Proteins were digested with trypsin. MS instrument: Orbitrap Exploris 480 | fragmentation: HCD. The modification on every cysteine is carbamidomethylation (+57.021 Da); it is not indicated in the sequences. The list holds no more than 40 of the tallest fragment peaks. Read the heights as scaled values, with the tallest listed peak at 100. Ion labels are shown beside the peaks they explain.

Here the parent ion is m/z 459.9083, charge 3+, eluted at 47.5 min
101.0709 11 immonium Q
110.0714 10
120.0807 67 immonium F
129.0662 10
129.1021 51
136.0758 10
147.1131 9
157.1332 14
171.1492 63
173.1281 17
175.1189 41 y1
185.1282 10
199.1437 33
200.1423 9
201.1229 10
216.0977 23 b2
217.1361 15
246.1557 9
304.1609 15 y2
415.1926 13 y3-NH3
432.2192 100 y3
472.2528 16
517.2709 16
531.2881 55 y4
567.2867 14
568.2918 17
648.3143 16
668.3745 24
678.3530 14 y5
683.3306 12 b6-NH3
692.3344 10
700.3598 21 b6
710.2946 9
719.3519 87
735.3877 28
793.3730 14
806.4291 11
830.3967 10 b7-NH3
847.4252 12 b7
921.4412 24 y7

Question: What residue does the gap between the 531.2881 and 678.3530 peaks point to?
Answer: Difference 147.0649, in line with phenylalanine (F) (residue mass 147.0684).

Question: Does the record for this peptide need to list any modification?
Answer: No modifications to list.

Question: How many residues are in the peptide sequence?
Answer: Residues: 11.

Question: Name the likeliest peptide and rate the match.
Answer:
1. TNLKQDFVQER	0.99

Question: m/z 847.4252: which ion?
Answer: The peak at m/z 847.4252 is assigned to b7, which represents the first 7 residues (TNLKQDF), charge 1+.

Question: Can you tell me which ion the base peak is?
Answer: m/z 432.2192 = y3; the last 3 residues (QER), charge 1+.

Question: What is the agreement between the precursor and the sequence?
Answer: We calculate m/z 459.9089, so the error is -1.3 ppm.